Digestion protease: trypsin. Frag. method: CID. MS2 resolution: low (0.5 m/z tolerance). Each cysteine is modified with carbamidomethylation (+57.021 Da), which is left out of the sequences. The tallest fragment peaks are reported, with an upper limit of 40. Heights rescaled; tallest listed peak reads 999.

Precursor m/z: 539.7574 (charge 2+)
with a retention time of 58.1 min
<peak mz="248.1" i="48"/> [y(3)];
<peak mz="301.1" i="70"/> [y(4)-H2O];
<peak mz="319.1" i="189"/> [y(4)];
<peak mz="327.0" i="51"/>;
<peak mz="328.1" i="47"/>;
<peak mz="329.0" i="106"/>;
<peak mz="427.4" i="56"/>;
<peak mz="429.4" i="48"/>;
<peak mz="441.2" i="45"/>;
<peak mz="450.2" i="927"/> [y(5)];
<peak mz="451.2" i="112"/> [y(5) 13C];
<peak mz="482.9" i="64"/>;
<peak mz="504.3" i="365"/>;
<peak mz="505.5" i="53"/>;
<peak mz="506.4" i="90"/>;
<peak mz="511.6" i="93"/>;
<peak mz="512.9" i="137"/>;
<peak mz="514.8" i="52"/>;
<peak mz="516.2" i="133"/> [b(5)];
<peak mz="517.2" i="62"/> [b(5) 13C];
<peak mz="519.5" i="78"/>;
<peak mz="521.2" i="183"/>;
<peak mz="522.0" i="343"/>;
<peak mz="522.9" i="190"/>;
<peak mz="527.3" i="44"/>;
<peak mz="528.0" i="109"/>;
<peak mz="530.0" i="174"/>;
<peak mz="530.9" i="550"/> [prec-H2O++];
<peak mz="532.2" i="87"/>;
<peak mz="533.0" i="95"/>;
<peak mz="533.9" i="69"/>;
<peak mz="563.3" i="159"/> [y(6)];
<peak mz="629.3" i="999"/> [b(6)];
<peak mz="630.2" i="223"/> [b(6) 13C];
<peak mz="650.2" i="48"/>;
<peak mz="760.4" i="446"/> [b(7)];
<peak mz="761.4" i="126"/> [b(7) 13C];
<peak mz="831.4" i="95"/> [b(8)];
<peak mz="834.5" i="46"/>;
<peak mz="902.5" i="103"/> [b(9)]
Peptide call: ADSELLMAASA
Certainty: 99%
Other candidates: n/a
Mods: none
Monoisotopic mass: 1077.5012 Da
Share of listed intensity explained: 61%
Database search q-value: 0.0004